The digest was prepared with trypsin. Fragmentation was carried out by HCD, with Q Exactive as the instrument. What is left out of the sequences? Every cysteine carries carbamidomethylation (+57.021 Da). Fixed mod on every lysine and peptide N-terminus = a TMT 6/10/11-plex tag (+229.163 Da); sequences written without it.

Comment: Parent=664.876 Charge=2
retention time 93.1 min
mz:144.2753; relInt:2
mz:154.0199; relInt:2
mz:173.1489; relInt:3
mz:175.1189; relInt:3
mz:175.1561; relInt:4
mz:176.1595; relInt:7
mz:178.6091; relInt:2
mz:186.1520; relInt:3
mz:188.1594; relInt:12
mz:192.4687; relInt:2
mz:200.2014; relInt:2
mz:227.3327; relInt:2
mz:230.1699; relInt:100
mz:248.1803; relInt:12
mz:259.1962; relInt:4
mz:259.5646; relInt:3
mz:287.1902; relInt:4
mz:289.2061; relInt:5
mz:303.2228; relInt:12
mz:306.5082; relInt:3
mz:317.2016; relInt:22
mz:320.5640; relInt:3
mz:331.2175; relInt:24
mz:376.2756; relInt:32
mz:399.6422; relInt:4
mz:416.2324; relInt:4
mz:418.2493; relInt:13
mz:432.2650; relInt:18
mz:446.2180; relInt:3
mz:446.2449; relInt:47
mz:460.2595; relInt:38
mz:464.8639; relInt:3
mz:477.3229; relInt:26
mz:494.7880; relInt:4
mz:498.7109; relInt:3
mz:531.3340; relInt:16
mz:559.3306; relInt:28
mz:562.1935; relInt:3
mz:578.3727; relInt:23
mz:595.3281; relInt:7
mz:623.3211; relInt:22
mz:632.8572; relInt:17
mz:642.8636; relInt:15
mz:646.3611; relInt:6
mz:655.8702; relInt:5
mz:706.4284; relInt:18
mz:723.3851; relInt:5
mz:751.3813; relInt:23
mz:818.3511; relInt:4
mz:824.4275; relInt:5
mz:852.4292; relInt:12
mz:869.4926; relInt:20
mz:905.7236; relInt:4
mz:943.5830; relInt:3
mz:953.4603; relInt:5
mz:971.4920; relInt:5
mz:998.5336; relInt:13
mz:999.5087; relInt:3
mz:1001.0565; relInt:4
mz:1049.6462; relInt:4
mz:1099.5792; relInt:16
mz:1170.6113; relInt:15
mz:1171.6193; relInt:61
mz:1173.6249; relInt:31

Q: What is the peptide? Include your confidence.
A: TEYQTTK (prob. 99%)

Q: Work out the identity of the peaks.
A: whole tag 230.1699, b2 460.2595, y1 376.2756, y2 477.3229, b1 331.2175, b4 751.3813, y3 578.3727, b3 623.3211, y5 869.4926, y4 706.4284, a2 432.2650, y6 998.5336, a1 303.2228, b5 852.4292, a3 595.3281, precursor-18^2 655.8702, a4 723.3851

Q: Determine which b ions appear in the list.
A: b1, b2, b3, b4 and b5.

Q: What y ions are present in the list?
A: y1, y2, y3, y4, y5 and y6.